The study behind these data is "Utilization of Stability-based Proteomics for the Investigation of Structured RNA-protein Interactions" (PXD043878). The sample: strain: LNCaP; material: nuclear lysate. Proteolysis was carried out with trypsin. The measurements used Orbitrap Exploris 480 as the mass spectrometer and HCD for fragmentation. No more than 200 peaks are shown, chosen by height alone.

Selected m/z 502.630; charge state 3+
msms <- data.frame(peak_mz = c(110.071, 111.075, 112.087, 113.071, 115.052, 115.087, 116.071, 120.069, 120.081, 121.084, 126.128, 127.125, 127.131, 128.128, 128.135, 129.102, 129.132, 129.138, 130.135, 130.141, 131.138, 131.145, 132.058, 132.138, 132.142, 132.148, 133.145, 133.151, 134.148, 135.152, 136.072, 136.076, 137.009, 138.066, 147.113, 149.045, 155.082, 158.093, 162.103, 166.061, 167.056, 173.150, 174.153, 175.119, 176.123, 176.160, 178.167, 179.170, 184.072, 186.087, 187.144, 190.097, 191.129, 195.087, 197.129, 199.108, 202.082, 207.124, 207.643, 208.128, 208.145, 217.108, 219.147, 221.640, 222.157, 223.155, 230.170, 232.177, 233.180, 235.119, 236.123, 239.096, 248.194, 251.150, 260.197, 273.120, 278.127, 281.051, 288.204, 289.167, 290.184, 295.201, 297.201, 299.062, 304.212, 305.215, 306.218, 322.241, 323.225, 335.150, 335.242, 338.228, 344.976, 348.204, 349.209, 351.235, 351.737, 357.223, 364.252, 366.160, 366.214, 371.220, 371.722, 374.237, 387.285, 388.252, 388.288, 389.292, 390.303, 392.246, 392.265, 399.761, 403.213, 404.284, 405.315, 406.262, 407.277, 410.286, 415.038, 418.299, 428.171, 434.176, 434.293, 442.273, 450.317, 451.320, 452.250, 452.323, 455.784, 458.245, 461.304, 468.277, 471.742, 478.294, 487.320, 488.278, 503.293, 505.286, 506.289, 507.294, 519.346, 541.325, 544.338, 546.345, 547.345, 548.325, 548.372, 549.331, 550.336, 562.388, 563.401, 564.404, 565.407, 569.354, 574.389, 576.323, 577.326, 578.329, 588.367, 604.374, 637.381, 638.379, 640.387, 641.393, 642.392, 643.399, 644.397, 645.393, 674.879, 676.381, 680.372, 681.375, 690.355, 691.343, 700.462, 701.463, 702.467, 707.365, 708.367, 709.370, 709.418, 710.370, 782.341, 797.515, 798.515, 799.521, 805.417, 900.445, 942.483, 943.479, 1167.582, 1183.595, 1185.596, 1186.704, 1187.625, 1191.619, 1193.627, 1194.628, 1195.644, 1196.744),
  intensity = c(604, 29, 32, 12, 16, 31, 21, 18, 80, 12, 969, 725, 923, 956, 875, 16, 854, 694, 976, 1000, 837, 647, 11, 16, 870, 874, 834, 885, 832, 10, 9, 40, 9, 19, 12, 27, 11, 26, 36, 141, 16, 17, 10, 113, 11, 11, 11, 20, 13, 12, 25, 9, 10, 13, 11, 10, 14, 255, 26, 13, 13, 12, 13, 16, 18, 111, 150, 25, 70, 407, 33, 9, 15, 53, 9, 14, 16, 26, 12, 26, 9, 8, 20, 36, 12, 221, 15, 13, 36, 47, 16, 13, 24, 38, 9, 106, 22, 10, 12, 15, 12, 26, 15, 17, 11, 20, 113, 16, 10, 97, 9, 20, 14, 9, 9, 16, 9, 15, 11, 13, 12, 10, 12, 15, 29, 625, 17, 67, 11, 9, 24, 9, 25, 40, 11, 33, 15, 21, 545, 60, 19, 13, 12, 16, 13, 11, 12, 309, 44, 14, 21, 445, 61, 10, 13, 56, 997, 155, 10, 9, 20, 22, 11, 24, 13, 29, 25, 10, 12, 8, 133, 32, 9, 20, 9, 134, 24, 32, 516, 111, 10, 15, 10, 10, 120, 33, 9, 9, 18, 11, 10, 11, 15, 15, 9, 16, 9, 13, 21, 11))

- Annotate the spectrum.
  451.320	y1
564.404	y2
701.463	y3
351.235	y3++
798.515	y4
399.761	y4++
392.246	b1
506.289	b2
577.326	b3
708.367	b4
805.417	b5
942.483	b6
471.742	b6++
434.293	y1-NH3
488.278	b2-H2O
690.355	b4-H2O
691.343	b4-NH3
364.252	a1
478.294	a2
549.331	a3
680.372	a4
158.093	NA-CO internal
186.087	NA internal
207.124	PH-CO internal
223.155	HI-CO internal
235.119	PH internal
251.150	HI internal
348.204	PHI internal
366.160	MPH internal
110.071	Imm-H
305.215	whole tag
126.128	tag reporter
127.125	tag reporter
127.131	tag reporter
128.128	tag reporter
128.135	tag reporter
129.132	tag reporter
129.138	tag reporter
130.135	tag reporter
130.141	tag reporter
131.138	tag reporter
131.145	tag reporter
132.138	tag reporter
132.142	tag reporter
132.148	tag reporter
133.145	tag reporter
133.151	tag reporter
134.148	tag reporter
135.152	tag reporter
111.075	Imm-H isotope
208.128	PH-CO internal isotope
236.123	PH internal isotope
306.218	whole tag isotope
349.209	PHI internal isotope
351.737	y3++ isotope
452.323	y1 isotope
507.294	b2 isotope
550.336	a3 isotope
565.407	y2 isotope
578.329	b3 isotope
681.375	a4 isotope
702.467	y3 isotope
709.370	b4 isotope
710.370	b4 2nd isotope
799.521	y4 isotope
943.479	b6 isotope

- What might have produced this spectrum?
  [TMTpro]-SNAMPHIK[TMTpro]
P(correct): 99%
Could also be: none found